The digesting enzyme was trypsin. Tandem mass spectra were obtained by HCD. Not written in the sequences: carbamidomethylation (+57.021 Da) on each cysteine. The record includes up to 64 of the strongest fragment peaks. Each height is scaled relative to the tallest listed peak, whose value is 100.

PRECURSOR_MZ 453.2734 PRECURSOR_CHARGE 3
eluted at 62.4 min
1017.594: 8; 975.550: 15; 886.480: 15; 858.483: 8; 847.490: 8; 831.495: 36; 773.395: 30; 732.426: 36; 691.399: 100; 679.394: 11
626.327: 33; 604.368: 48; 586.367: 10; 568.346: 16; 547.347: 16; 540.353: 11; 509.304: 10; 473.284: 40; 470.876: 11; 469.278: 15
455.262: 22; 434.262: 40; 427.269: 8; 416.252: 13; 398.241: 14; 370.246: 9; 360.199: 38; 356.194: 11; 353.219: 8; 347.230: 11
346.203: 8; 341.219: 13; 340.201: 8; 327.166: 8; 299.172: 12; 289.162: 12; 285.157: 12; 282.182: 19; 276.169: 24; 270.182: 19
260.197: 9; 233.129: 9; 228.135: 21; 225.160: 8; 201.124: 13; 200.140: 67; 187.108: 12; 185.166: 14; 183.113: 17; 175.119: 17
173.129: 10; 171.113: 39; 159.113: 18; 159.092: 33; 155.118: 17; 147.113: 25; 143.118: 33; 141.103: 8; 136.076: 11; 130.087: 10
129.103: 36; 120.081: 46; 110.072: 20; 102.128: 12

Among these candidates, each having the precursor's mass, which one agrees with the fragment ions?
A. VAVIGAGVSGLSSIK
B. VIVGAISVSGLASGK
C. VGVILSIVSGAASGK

Pick A, VAVIGAGVSGLSSIK. Count the b and y ions that match: 13 for A, 1 for B and 1 for C.

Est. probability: 99%
Identified fragments: 691.40 = y7 | 604.37 = y6 | 434.26 = y4 | 171.11 = b2 | 129.10 = y1-H2O | 143.12 = a2 | 147.11 = y1 | 228.14 = int AGV | 270.18 = b3 | 568.35 = b7 | 547.35 = y5 | 975.55 = y11 | 341.22 = int AVIG | 416.25 = y4-H2O | 299.17 = int IGAG | 285.16 = int GAGV | 347.23 = y3 | 540.35 = a7 | 130.09 = y1-NH3 | 260.20 = y2 | 346.20 = y7++ | 847.49 = y9